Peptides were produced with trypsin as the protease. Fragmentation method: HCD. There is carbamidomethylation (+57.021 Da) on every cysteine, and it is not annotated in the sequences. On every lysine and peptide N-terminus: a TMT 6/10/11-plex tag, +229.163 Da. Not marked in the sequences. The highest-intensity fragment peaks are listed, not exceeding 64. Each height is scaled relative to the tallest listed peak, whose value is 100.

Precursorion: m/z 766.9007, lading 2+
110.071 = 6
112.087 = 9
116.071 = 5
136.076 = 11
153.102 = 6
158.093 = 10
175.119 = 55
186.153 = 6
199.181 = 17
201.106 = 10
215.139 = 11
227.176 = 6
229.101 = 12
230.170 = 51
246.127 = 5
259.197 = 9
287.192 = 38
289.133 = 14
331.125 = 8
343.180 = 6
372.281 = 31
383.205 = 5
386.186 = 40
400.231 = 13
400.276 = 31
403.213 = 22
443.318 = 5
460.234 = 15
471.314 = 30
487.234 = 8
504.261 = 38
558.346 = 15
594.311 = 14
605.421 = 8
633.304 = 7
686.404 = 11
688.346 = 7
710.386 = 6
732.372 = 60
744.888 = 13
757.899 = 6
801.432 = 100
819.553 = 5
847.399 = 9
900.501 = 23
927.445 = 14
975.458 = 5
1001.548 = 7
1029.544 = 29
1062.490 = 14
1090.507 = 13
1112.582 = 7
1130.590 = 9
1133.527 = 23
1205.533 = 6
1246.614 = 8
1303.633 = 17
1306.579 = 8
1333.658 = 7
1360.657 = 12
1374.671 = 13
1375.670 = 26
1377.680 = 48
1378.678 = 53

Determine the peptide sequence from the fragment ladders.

Charge 2+ and m/z 766.9007 put the neutral mass of the precursor at 1531.787 Da.

y ladder (C-terminus first), start = water + proton (19.018):
y1 175.119: +156.101 = R
y3 403.213: +228.094 = a gap that could be D + L/I, or E + V, or M + P, or N + N
y4 504.261: +101.048 = T
y5 633.304: +129.043 = E
y6 732.372: +99.068 = V
y7 847.399: +115.027 = D
y8 975.458: +128.059 = Q
y9 1062.490: +87.032 = S
y10 1133.527: +71.037 = A
y11 1246.614: +113.087 = L/I
Step from the final y ion to the whole peptide (MH+): 286.18 = G with the terminal +229.16

The b ladder begins at 1.007 (a proton) and is read from the N-terminus:
b1 287.192: +286.185 = G with the terminal +229.16
b2 400.276: +113.084 = L/I
b3 471.314: +71.038 = A
b4 558.346: +87.032 = S
b5 686.404: +128.058 = Q
b6 801.432: +115.028 = D
b7 900.501: +99.069 = V
b8 1029.544: +129.043 = E
b9 1130.590: +101.046 = T
(MH+ - H2O) less the final b ion: 384.19 = an unresolved gap

So far the sequence reads GLASQDVET[228.094]R, with masses in place of the unread parts. Any L could be I.

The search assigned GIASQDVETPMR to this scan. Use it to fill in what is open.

PM weighs 228.093, for the gap of 228.094.
The peptide's calculated mass is 1531.787 Da.

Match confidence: 99%
Assigned peaks:
- 175.119: y1
- 403.213: y3
- 504.261: y4
- 633.304: y5
- 732.372: y6
- 847.399: y7
- 975.458: y8
- 1062.490: y9
- 1133.527: y10
- 1246.614: y11
- 287.192: b1
- 400.276: b2
- 471.314: b3
- 558.346: b4
- 686.404: b5
- 801.432: b6
- 900.501: b7
- 1029.544: b8
- 1130.590: b9
- 158.093: y1-NH3
- 289.133: y2-NH3
- 386.186: y3-NH3
- 487.234: y4-NH3
- 1112.582: b9-H2O
- 259.197: a1
- 372.281: a2
- 443.318: a3
- 1001.548: a8
- 757.899: parent-H2O++
- 201.106: int PM-CO
- 229.101: int PM
- 331.125: int SQD
- 112.087: imm R-NH3
- 230.170: whole tag